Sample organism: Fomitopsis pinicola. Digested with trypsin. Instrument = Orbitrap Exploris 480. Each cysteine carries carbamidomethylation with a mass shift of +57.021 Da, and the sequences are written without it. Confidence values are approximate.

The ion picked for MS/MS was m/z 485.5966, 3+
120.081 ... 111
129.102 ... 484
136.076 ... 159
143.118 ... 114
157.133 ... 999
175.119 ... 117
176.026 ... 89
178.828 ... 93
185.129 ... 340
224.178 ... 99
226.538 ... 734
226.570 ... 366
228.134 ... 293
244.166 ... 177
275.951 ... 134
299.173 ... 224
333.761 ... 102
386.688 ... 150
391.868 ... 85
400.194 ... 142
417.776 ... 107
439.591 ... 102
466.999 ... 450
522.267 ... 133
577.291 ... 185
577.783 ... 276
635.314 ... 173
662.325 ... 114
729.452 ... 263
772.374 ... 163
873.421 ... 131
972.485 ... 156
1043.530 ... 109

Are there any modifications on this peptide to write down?
Negative.

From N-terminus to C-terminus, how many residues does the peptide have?
Its length is 13 residues.

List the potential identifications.
AIVQAVTHYNNPK, very strong, 99%

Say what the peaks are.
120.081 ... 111 ?
129.102 ... 484 y1-18
136.076 ... 159 immonium Y
143.118 ... 114 ?
157.133 ... 999 a2
175.119 ... 117 ?
176.026 ... 89 ?
178.828 ... 93 ?
185.129 ... 340 b2
224.178 ... 99 ?
226.538 ... 734 ?
226.570 ... 366 ?
228.134 ... 293 VQ internal
244.166 ... 177 y2
275.951 ... 134 ?
299.173 ... 224 VQA internal
333.761 ... 102 ?
386.688 ... 150 y6^2
391.868 ... 85 ?
400.194 ... 142 ?
417.776 ... 107 ?
439.591 ... 102 ?
466.999 ... 450 ?
522.267 ... 133 y9^2
577.291 ... 185 y10-18^2
577.783 ... 276 y10-17^2
635.314 ... 173 y5
662.325 ... 114 ?
729.452 ... 263 ?
772.374 ... 163 y6
873.421 ... 131 y7
972.485 ... 156 y8
1043.530 ... 109 y9

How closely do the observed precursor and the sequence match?
Computed m/z 485.5965, giving +0.1 ppm error.

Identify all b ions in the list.
b2.

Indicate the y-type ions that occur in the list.
y2, y5, y6, y7, y8 and y9.